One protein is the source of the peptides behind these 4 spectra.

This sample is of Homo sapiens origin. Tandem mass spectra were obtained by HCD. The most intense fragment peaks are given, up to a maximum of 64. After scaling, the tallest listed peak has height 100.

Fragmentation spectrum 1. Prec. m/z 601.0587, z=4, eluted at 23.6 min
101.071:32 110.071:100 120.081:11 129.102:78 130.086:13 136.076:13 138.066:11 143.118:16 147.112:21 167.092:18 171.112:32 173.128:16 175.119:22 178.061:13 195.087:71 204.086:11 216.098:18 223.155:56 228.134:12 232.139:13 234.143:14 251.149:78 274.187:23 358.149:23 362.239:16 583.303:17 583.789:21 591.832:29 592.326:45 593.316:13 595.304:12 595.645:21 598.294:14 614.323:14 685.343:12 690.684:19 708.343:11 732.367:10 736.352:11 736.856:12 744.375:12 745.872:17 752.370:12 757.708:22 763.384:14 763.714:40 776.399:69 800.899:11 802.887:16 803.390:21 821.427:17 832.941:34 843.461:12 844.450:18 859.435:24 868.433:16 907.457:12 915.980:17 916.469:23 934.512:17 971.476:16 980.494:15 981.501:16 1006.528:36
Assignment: LGGSQQLLNYKQEGRDHDKSK
Assignment confidence: confident
Close rivals: nothing close
Peaks accounted for: 147.112: y1 +K; 234.143: y2 +S; 362.239: y3 +K; 614.323: y5 +HD; 745.872: y12++; 802.887: y13++ +N; 859.435: y14++ +L; 915.980: y15++ +L; 744.375: y19+++; 763.384: y20+++ +G; 171.112: b2 +LG; 228.134: b3 +G; 752.370: b20+++; 129.102: y1-H2O; 130.086: y1-NH3; 868.433: y7-NH3; 736.856: y12-H2O++; 907.457: y15-NH3++; 971.476: y16-NH3++; 593.316: b11-NH3++; 143.118: a2; 101.071: imm(Q); 110.071: imm(H); 136.076: imm(Y); 803.390: y13++ M+1

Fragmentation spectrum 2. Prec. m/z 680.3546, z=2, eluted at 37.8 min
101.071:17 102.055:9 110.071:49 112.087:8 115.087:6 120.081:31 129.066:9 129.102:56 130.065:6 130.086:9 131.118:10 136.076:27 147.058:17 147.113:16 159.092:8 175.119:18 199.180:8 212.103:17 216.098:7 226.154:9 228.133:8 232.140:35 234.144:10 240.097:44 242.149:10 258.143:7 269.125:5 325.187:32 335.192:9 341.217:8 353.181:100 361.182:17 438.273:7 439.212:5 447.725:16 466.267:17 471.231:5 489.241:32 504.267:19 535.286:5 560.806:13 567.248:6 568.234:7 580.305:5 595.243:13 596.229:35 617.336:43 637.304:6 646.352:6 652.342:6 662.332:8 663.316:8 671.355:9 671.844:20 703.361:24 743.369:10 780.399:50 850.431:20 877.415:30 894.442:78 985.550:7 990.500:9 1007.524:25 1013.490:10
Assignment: [Gln->pyro-Glu]-QQLLNYKQEGR
Assignment confidence: confident
Close rivals: nothing close
Peaks accounted for: 175.119: y1 +R; 232.140: y2 +G; 361.182: y3 +E; 489.241: y4 +Q; 617.336: y5 +K; 780.399: y6 +Y; 894.442: y7 +N; 447.725: y7++; 1007.524: y8 +L; 504.267: y8++; 560.806: y9++ +L; 240.097: b2 +[Gln->pyro-Glu]-QQ; 353.181: b3 +L; 466.267: b4 +L; 580.305: b5 +N; 743.369: b6 +Y; 471.231: y4-H2O; 877.415: y7-NH3; 439.212: y7-NH3++; 990.500: y8-NH3; 212.103: a2; 325.187: a3; 438.273: a4; 671.844: parent-NH3++; 228.133: internal LN; 242.149: internal QL; 341.217: internal LLN; 101.071: imm(Q); 102.055: imm(E); 112.087: imm(R-NH3); 136.076: imm(Y)

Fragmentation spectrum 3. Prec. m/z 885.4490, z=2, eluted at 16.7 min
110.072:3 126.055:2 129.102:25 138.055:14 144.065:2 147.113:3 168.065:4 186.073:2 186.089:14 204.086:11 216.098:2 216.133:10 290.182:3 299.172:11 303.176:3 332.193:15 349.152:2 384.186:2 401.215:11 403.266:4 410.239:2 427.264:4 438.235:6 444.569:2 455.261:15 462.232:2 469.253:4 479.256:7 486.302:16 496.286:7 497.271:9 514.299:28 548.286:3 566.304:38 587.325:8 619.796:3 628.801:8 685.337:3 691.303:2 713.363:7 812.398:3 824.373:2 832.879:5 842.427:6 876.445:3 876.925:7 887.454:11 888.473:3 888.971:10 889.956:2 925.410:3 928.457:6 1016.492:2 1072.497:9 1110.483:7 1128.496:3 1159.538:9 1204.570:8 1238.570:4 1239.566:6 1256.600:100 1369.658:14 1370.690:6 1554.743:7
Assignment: SKGQLPSGSSQFPHGQK
Assignment confidence: confident
Close rivals: nothing close
Peaks accounted for: 147.113: y1 +K; 332.193: y3 +GQ; 469.253: y4 +H; 566.304: y5 +P; 713.363: y6 +F; 928.457: y8 +SQ; 1072.497: y10 +GS; 1159.538: y11 +S; 1256.600: y12 +P; 628.801: y12++; 685.337: y13++ +L; 1554.743: y15 +GQ; 216.133: b2 +SK; 401.215: b4 +GQ; 514.299: b5 +L; 842.427: b9; 812.398: b16++; 129.102: y1-H2O; 1238.570: y12-H2O; 1239.566: y12-NH3; 619.796: y12-H2O++; 384.186: b4-NH3; 496.286: b5-H2O; 497.271: b5-NH3; 486.302: a5; 876.445: parent-H2O++; 876.925: parent-NH3++; 216.098: internal SQ; 299.172: internal GQL; 427.264: internal KGQL; 110.072: imm(H)

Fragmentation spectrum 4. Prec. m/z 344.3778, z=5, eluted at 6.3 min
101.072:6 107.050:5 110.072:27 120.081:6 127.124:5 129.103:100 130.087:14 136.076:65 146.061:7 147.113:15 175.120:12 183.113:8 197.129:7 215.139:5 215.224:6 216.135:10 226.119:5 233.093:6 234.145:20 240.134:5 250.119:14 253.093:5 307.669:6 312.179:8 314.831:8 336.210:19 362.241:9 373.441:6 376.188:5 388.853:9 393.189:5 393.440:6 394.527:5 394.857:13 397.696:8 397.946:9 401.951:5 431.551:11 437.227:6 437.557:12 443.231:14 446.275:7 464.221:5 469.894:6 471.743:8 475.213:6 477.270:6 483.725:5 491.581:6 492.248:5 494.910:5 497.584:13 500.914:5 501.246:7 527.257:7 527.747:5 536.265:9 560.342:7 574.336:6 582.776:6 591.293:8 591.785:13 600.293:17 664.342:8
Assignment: LNYKQEGRDHDKSK
Assignment confidence: confident
Close rivals: nothing close
Peaks accounted for: 147.113: y1 +K; 234.145: y2 +S; 362.241: y3 +K; 477.270: y4 +D; 307.669: y5++ +H; 443.231: y7++ +RD; 471.743: y8++ +G; 314.831: y8+++; 536.265: y9++ +E; 600.293: y10++ +Q; 664.342: y11++ +K; 497.584: y12+++ +Y; 129.103: y1-H2O; 130.087: y1-NH3; 216.135: y2-H2O; 527.257: y9-H2O++; 527.747: y9-NH3++; 591.293: y10-H2O++; 591.785: y10-NH3++; 253.093: internal DH; 101.072: imm(Q); 110.072: imm(H); 136.076: imm(Y)

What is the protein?
Semenogelin-2 (SEMG2, Q02383).

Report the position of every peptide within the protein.
SKGQLPSGSSQFPHGQK (28-44), LGGSQQLLNYKQEGRDHDKSK (100-120), QQLLNYKQEGR (104-114), LNYKQEGRDHDKSK (107-120).

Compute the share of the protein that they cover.
38 of 582 residues covered (7%).